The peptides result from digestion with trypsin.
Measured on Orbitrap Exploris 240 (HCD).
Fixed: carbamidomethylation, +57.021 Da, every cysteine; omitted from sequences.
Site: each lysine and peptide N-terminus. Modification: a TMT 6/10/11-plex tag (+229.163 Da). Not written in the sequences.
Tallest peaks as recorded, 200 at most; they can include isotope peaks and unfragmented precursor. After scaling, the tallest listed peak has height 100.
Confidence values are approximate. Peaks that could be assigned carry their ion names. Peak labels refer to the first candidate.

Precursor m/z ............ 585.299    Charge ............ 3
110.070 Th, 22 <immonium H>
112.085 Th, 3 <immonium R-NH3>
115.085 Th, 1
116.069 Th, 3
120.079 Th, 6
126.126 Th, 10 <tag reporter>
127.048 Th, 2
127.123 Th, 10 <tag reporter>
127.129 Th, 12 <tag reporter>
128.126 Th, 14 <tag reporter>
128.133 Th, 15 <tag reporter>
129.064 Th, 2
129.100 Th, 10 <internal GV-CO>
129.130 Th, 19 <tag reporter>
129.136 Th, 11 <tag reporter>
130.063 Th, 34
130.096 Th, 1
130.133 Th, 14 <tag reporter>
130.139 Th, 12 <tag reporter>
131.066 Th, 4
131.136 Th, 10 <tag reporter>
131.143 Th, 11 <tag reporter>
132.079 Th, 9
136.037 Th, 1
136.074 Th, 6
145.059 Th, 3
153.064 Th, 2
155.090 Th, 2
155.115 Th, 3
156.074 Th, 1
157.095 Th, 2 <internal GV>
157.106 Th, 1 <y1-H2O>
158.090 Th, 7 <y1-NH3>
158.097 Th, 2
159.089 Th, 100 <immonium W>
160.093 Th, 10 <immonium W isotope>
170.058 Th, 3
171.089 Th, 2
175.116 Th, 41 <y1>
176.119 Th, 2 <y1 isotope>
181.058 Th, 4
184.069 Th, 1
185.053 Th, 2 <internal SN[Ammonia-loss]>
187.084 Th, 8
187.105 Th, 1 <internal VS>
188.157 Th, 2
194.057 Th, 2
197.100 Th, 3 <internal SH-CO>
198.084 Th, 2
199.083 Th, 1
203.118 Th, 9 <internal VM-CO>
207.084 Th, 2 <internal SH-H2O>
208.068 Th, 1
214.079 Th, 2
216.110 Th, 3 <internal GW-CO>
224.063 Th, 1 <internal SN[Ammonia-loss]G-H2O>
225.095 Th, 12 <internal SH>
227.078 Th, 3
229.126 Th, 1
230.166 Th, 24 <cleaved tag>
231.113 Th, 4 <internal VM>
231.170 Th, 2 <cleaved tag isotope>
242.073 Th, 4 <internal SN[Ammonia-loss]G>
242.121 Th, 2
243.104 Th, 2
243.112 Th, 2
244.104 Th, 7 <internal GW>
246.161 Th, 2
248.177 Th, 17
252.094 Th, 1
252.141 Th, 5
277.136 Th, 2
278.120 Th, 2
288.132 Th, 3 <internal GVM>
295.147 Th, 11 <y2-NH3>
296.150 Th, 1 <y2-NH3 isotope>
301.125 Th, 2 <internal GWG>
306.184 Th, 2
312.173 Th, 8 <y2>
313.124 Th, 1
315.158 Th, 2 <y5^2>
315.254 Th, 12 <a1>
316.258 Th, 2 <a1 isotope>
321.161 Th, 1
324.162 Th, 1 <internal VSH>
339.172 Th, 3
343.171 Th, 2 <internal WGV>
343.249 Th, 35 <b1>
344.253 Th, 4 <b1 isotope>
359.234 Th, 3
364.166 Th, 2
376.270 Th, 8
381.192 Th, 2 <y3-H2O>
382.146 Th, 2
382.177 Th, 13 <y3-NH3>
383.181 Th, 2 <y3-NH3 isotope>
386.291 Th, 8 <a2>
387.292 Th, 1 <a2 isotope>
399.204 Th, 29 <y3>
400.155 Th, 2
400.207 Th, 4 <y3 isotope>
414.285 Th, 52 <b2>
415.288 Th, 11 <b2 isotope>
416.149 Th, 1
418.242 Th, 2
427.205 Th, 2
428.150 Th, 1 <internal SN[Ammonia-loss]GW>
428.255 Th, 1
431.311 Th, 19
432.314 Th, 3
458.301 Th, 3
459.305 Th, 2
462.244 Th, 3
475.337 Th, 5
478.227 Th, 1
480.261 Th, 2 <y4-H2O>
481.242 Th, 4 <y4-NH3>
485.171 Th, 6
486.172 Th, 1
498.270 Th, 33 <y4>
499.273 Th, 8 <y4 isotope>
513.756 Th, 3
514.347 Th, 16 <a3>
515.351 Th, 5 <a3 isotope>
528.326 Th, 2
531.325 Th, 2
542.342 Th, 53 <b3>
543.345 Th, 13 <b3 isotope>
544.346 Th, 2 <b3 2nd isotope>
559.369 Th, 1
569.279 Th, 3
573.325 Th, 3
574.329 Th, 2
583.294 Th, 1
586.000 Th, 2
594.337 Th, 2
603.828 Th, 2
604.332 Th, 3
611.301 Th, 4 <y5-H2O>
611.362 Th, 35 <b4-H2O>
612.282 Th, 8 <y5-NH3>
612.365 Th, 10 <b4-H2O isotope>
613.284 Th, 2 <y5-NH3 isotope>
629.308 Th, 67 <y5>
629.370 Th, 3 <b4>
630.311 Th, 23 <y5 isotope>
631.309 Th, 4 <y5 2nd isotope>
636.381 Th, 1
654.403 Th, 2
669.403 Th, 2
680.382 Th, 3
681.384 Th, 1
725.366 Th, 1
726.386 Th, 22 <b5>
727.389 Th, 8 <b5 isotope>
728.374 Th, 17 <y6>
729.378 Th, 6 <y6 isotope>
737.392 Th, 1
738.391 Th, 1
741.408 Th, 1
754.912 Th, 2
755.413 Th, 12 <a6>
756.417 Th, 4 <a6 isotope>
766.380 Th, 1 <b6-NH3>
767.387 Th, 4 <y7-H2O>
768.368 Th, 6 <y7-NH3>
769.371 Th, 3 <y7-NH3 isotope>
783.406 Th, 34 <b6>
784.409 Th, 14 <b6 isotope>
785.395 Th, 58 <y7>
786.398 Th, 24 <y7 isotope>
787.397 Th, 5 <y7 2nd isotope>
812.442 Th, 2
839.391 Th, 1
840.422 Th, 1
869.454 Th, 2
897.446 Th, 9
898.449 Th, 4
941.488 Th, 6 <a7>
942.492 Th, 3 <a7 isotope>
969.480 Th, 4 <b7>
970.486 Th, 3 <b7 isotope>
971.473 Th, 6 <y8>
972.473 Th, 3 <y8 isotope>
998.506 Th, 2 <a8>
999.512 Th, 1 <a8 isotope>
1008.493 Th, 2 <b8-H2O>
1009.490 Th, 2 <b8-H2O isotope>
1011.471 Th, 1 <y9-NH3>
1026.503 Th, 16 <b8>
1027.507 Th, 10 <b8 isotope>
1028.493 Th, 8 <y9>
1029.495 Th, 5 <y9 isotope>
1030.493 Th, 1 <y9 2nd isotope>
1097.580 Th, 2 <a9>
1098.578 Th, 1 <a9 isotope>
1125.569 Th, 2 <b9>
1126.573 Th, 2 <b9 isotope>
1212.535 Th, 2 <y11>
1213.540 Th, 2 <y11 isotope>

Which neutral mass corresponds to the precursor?
Take the m/z, subtract 1.00728, multiply what remains by 3, and you get 1752.875 Da.

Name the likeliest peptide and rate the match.
1) LAQSN[Ammonia-loss]GWGVMVSHR, 90%

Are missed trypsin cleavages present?
None.

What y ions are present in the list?
y1, y2, y3, y4, y5, y6, y7, y8, y9 and y11.

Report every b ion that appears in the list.
b1, b2, b3, b4, b5, b6, b7, b8 and b9.

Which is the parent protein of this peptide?
Alpha-enolase (Eno1, P17182), residues 359 to 372 (other genes whose proteins hold it: 1).